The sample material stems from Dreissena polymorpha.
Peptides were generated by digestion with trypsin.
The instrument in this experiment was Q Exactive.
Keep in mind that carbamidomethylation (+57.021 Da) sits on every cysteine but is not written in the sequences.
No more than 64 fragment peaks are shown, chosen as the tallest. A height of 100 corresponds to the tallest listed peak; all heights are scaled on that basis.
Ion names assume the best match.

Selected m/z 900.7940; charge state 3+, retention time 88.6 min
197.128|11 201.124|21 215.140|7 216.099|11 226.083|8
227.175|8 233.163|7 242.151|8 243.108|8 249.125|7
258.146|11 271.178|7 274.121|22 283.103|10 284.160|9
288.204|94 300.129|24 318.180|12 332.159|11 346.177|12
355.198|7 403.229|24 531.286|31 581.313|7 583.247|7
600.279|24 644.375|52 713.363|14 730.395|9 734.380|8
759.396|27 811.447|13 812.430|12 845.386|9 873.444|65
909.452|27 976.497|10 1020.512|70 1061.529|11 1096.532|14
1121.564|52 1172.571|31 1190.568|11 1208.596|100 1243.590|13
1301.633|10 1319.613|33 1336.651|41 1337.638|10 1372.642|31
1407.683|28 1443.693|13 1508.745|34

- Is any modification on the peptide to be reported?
  No, none.

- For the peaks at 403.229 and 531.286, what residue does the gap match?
  The spacing of 128.057 matches glutamine (Q), whose residue mass is 128.059.

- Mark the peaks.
  197.128 is internal-IT-H2O, 201.124 is internal-SI, 215.140 is internal-IT, 216.099 is internal-QS, 227.175 is internal-LL, 242.151 is internal-LQ, 243.108 is internal-GQG, 249.125 is internal-TF, 271.178 is y2-NH3+, 283.103 is b3-NH3+, 288.204 is y2+, 300.129 is b3+, 318.180 is internal-GFL, 403.229 is y3+, 531.286 is y4+, 600.279 is b6-NH3+, 644.375 is y5+, 713.363 is b7-NH3+, 730.395 is b7+, 759.396 is y6+, 811.447 is b8-H2O+, 812.430 is b8-NH3+, 873.444 is y7+, 1020.512 is y8+, 1061.529 is b10-H2O+, 1121.564 is y9+, 1190.568 is y10-H2O+, 1208.596 is y10+, 1319.613 is y11-NH3+, 1336.651 is y11+, 1407.683 is y12+, 1508.745 is y13+

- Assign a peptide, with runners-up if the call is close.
  - NGQGFLLVYSITAQSTFNDLQDLR (confidence 99%)

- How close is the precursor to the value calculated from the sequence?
  Calculated m/z 900.7924 implies an error of +1.7 ppm.

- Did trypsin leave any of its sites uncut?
  There are none.

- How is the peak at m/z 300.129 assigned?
  Identity of m/z 300.129: b3+ - the first 3 residues (NGQ), charge 1+.